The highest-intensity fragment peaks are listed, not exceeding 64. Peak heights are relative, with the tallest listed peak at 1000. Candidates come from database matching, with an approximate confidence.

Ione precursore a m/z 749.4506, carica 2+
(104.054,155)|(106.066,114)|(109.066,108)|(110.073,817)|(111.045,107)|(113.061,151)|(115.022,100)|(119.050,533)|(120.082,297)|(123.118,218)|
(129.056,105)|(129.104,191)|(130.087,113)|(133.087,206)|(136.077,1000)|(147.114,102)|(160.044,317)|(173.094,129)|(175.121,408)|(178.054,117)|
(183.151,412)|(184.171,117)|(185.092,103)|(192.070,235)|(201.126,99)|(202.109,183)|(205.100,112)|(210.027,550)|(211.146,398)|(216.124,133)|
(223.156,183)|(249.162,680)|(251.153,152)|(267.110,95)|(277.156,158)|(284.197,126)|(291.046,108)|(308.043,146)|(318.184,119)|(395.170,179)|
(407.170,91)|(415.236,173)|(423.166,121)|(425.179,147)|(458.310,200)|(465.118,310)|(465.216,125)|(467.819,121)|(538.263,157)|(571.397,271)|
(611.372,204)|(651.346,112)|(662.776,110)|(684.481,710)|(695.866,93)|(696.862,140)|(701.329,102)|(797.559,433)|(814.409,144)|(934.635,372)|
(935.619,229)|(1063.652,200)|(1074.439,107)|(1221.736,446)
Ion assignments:
175.121  y1
458.310  y4
571.397  y5
684.481  y6
797.559  y7
934.635  y8
467.819  y8^2
1063.652  y9
1221.736  y11
611.372  y11^2
277.156  b2
701.329  b6
814.409  b7
249.162  a2
223.156  int. HI-CO
251.153  int. HI
267.110  int. EH
284.197  int. LLG
425.179  int. GTEH
110.073  imm. H
136.077  imm. Y
Matches: {"YIGTEHILLGLIR": "99%"}
Molecular formula: C70H116N18O18 | Calculated monoisotopic mass: 1496.8715 Da | Precursor error: +10.1 ppm | Protein match: ATP-dependent Clp protease ATP-binding subunit ClpC1 (clpC1, A0R574) | Measured neutral mass: 1496.887 Da | Specificity: one end was not made by the enzyme | Residues the ladder does not order: Y1-I2, G3-T4, G10-I12

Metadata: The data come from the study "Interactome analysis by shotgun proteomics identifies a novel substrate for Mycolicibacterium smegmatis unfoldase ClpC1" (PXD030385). Source organism: Mycolicibacterium smegmatis MC2 155. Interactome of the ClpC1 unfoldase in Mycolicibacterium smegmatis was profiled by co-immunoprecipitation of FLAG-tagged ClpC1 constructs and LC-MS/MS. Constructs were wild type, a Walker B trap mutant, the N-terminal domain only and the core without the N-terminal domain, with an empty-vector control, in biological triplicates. Recorded for this sample: strain: MC2155; treatment: anti-FLAG co-immunoprecipitation. Cleavage enzyme: trypsin. MS instrument: Q Exactive.